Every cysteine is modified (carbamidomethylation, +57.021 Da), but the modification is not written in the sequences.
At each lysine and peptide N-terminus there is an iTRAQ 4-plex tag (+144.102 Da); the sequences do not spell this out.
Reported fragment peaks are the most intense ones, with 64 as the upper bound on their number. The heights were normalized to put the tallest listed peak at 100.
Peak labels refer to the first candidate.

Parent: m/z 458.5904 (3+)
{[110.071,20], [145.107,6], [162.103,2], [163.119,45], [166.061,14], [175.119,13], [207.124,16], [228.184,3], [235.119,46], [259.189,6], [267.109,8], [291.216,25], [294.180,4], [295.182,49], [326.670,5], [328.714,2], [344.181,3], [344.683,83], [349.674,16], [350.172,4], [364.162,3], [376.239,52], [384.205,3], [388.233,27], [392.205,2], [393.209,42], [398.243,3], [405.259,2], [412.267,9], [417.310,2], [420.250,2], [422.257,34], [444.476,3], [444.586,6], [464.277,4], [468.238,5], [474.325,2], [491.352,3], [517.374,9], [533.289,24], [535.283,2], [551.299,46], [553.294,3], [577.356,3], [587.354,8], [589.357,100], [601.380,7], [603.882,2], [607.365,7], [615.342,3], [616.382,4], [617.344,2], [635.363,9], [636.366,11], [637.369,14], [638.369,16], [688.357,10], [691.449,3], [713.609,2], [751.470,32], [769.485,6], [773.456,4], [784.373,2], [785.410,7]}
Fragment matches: y1 (291.216), y2 (422.257), y3 (551.299), y4 (688.357), y4++ (344.683), y5 (785.410), y5++ (393.209), b1 (417.310), b2 (474.325), b3 (589.357), b3++ (295.182), y3-H2O (533.289), y5-H2O++ (384.205), PH-CO internal (207.124), PH internal (235.119), HE internal (267.109), PHE internal (364.162), imm. H (110.071)
Candidates, best first:
* KGDPHEMK (99%)
Precursor mass error: -0.3 ppm
Protein: NADH dehydrogenase [ubiquinone] 1 alpha subcomplex subunit 10, mitochondrial (NDUFA10, O95299)
Residues: 221-228
Protein's organism: Homo sapiens
Stretches of unproven order: none

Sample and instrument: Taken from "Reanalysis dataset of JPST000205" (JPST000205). Species: Homo sapiens. Quantitative proteomics comparing a metastatic clone of the colorectal cancer cell line HCT116 with its non-metastatic parent clone. Samples were iTRAQ 4-plex labelled (metastatic: 116/117. Sample details: strain: HCT116; material: cells; health: colorectal cancer; itraq mix: metastatic clone (116, 117) vs non-metastatic parent clone (114, 115). Cleavage enzyme: trypsin. What were the spectra measured on? LTQ Orbitrap Velos.